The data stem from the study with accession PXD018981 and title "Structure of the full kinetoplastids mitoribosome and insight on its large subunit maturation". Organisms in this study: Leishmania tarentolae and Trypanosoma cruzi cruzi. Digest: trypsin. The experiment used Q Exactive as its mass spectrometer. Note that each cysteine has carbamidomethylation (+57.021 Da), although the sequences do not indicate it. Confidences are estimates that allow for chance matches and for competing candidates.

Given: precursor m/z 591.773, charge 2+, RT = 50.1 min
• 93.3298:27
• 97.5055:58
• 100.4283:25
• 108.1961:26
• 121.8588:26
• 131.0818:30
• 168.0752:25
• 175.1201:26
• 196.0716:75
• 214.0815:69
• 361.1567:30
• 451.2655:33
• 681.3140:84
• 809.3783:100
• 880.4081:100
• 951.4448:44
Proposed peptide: GSSAAQDDLYR
Posterior probability: 99%
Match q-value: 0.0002
Stretches of unproven order: G1-S3, L9-Y10
Peak assignments: 175.1201 [y1], 451.2655 [y3], 681.3140 [y5], 809.3783 [y6], 880.4081 [y7], 951.4448 [y8], 214.0815 [b3-H2O]